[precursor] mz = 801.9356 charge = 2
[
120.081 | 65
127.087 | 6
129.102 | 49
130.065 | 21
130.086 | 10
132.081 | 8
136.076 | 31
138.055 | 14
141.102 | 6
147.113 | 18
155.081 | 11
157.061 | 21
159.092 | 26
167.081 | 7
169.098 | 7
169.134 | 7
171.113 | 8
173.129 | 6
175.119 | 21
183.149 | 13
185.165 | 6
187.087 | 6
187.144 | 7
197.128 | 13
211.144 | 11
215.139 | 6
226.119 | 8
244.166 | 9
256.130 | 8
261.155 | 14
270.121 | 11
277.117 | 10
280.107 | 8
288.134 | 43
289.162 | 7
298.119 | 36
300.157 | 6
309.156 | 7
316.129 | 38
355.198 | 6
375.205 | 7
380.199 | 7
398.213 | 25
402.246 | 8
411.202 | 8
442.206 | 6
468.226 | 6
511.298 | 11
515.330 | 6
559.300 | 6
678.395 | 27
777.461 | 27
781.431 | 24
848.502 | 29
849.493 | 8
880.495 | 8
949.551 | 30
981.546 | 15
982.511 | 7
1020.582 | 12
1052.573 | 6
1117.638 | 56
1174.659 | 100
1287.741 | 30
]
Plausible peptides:
1. EWIGPATAVYLINR [99%]
Modifications: none
Molecular formula: C75H115N19O20
Calculated mass: 1601.8566 Da
Mass error: +0.0 ppm
Matched intensity: 54%
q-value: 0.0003
Measured neutral mass: 1601.857 Da
Order not fixed by the main ion series: E1-W2
Peaks accounted for:
1174.66	y11
1117.64	y10
288.13	a2
316.13	b2
298.12	b2-H2O
136.08	immonium Y
949.55	y8
1287.74	y12
848.50	y7
678.40	y5
777.46	y6
159.09	immonium W
175.12	y1
1020.58	y9
155.08	int. GP
171.11	int. IG
226.12	int. GPA
402.25	y3
411.20	b3-H2O
289.16	y2
169.10	int. PA
127.09	int. GP-CO
468.23	b4-H2O
515.33	y4
141.10	int. PA-CO

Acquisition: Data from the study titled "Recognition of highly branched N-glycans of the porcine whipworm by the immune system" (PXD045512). The sample derives from Trichuris suis. The enzyme used for digestion was trypsin. MS/MS acquired on Q Exactive.